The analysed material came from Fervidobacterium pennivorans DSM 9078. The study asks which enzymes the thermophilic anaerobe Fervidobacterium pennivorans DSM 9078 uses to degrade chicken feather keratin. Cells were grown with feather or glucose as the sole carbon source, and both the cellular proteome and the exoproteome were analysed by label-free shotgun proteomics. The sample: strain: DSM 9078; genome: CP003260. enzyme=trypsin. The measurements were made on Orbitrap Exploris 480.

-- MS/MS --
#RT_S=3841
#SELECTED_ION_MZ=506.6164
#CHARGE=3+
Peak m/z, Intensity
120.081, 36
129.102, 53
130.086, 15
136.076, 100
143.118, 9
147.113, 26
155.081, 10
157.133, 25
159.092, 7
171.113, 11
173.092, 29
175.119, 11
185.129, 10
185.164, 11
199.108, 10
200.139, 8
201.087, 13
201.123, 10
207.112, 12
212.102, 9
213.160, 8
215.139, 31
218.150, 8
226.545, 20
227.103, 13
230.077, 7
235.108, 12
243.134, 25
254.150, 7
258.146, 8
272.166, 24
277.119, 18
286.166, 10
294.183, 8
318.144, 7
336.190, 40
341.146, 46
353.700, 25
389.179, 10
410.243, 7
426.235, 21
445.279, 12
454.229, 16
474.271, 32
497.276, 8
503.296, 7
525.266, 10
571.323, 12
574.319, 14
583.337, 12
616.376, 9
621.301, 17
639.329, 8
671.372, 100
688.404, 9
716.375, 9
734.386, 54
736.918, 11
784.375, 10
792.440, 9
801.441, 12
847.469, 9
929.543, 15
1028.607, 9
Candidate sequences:
1. TPKFPYLPENIAK (99%)
Mass error: -1.0 ppm; Explained intensity: 59%; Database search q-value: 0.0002; Measured neutral mass: 1516.827 Da; Order taken from the database: T1-P2, K3-F4, N10-I11
Peak assignments:
y6	671.372
imm. Y	136.076
b6	734.386
y1-H2O	129.102
int(PEN)	341.146
y6²⁺	336.190
imm. F	120.081
b4	474.271
y1	147.113
int(IA-CO)	157.133
int(LPEN)	454.229
y1-NH3	130.086
y5	574.319
int(PE)	227.103
b5	571.323
y4	445.279
a2	171.113
int(PENIA)	525.266
b5²⁺	286.166
y2-NH3	201.123
b2	199.108
int(IA)	185.129
b6-H2O	716.375
b7	847.469
y2-H2O	200.139
y2	218.150